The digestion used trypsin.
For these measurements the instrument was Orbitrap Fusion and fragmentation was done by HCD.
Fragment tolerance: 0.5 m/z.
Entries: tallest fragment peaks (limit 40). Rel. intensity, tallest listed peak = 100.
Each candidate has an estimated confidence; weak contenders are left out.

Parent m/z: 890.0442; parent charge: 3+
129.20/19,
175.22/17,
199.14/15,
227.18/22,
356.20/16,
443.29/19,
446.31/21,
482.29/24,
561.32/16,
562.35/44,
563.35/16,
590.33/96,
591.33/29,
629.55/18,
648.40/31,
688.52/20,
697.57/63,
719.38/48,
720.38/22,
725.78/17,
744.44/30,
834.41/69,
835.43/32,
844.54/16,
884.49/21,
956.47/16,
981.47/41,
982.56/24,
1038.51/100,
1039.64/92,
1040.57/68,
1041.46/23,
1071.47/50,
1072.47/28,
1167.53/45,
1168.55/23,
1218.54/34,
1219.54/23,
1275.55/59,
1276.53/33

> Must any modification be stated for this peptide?
No modifications to list.

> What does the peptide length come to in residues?
Number of residues: 25.

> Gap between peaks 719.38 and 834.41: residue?
The spacing of 115.03 matches aspartate (D), whose residue mass is 115.03.

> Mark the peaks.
{"y1": 175.22, "y4": 446.31, "y5": 561.32, "y6": 648.40, "y7": 719.38, "y8": 834.41, "y9": 981.47, "y10": 1038.51, "y11": 1167.53, "y13^2+": 697.57, "y14^2+": 725.78, "b4": 443.29, "b5": 590.33, "b7": 744.44, "b9": 956.47, "b10": 1071.47, "b11": 1218.54, "b12": 1275.55, "b16^2+": 844.54, "y13-18^2+": 688.52, "b12-18^2+": 629.55, "a5": 562.35, "b5 isotope": 591.33, "y7 isotope": 720.38, "y8 isotope": 835.43, "y9 isotope": 982.56, "b10 isotope": 1072.47, "y11 isotope": 1168.55, "b11 isotope": 1219.54, "b12 isotope": 1276.53}

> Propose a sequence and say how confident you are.
* GRDNFPGPDDFGPEEGFDASDEAAR [99%]

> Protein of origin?
pre-mRNA 3' end processing protein WDR33 (Wdr33, Q8K4P0), residues 1113 to 1137.

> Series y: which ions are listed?
y1, y4, y5, y6, y7, y8, y9, y10, y11, y13 and y14.